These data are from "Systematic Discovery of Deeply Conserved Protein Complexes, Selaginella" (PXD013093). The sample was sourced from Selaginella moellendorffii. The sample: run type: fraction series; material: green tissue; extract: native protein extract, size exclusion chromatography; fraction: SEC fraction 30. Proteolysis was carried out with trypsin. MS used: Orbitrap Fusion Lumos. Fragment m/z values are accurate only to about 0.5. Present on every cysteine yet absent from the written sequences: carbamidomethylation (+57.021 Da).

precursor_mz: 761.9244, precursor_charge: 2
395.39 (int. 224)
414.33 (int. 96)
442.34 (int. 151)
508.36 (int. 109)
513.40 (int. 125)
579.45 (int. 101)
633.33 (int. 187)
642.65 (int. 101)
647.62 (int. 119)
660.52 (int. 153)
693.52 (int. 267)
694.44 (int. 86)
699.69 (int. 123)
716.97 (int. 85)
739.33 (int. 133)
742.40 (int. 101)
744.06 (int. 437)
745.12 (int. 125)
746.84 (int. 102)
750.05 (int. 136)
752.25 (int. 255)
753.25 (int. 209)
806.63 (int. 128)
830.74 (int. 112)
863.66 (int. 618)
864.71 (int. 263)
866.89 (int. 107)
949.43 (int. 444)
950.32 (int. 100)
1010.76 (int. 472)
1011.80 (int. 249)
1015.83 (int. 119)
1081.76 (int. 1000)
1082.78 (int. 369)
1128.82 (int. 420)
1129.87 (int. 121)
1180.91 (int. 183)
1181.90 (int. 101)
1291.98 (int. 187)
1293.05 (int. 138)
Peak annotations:
395.39 y(3)+
508.36 y(4)+
579.45 y(5)+
693.52 y(6)+
806.63 y(7)+
863.66 y(8)+
1010.76 y(9)+
1081.76 y(10)+
1180.91 y(11)+
647.62 y(12)++
442.34 b(5)+
513.40 b(6)+
660.52 b(7)+
830.74 b(9)+
1015.83 b(11)+
1128.82 b(12)+
1291.98 b(13)+
694.44 y(6)+ isotope
864.71 y(8)+ isotope
1011.80 y(9)+ isotope
1082.78 y(10)+ isotope
1129.87 b(12)+ isotope
1181.90 y(11)+ isotope
1293.05 b(13)+ isotope
Top hit: TGALVAFGLNALYGR
Reliability: very strong, 99%
Mods: none
Formula: C70H111N19O19
Intensity explained: 68%
Bonds covered: 11 of 14
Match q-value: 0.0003
Protein match: Beta-glucuronidase C-terminal domain-containing protein (SELMODRAFT_105931, D8S0W9)